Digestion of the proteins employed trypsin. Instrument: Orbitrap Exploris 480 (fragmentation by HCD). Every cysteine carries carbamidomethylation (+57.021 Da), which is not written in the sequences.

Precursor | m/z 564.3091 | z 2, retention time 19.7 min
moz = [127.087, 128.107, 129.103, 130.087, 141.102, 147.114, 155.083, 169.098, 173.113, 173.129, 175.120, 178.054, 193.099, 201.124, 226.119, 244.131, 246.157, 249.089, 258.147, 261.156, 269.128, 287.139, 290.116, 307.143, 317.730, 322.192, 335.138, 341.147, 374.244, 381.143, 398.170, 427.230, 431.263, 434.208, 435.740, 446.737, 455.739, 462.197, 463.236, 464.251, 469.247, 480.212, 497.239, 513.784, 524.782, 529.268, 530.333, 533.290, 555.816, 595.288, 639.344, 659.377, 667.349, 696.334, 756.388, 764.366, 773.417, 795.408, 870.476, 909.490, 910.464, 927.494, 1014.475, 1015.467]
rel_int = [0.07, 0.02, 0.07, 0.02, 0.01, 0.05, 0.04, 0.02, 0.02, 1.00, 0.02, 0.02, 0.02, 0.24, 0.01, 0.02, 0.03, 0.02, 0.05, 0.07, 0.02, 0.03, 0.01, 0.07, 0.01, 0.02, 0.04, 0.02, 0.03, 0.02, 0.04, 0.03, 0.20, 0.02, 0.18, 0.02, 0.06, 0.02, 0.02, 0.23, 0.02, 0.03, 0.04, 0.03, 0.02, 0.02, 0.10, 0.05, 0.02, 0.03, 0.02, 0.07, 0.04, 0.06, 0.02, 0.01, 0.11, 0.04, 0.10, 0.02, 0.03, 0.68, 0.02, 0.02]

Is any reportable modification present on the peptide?
No modification to report.

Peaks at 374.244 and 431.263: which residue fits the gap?
The gap comes to 57.019. The residue that fits is glycine (G), residue mass 57.021.

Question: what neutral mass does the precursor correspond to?
Neutral mass = 2 × (m/z − 1.00728) = 1126.604 Da.

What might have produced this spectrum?
TVGPNEVGLNK 99%

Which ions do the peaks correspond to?
127.09	GP-CO internal
129.10	y1-H2O
130.09	y1-NH3
147.11	y1
155.08	GP internal
173.13	a2
201.12	b2
244.13	y2-NH3
258.15	b3
261.16	y2
269.13	GPN internal
341.15	PNE internal
374.24	y3
398.17	GPNE internal
427.23	y8-NH3^2
431.26	y4
435.74	y8^2
455.74	y9-NH3^2
464.25	y9^2
469.25	b5
497.24	PNEVG internal
513.78	y10^2
530.33	y5
659.38	y6
756.39	y7-NH3
773.42	y7
870.48	y8
909.49	y9-H2O
910.46	y9-NH3
927.49	y9

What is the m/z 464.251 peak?
The ion at m/z 464.251 is y9^2, corresponding to the last 9 residues (GPNEVGLNK), charge 2+.

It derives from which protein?
Protein HflK (SAMN05444581_108160, A0A1I3ZTG5, Methylocapsa palsarum), residues 79 to 89.

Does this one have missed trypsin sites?
Zero missed sites.